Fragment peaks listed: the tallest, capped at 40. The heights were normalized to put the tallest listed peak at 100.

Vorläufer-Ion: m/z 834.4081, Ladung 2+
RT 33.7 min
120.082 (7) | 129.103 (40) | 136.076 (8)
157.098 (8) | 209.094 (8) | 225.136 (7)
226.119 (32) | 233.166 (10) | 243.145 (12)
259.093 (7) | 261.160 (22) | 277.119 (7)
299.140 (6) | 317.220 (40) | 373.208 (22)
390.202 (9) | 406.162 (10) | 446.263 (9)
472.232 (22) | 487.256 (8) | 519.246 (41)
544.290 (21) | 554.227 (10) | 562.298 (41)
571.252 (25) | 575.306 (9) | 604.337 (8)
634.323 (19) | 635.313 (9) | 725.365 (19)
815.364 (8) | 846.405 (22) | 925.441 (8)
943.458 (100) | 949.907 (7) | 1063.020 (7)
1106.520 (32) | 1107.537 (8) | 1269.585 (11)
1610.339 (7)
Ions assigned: 373.208 y3 | 487.256 y4 | 634.323 y5 | 846.405 y7 | 943.458 y8 | 472.232 y8^2 | 1106.520 y9 | 1269.585 y10 | 157.098 b2 | 562.298 b5 | 725.365 b6 | 925.441 y8-18 | 544.290 b5-18 | 129.103 a2 | 243.145 a3 | 571.252 PPDFN internal | 120.082 immonium F | 136.076 immonium Y
Leading candidate: GVNKYYPPDFNPEK [confident]
Theoretical neutral mass: 1666.7991 Da
Error: +1.5 ppm
Bonds covered: 8 of 13
Protein match: Probable splicing factor YJU2B (YJU2B, P13994)

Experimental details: The sample comes from Homo sapiens. The proteins had been digested by trypsin. Fragmentation = HCD.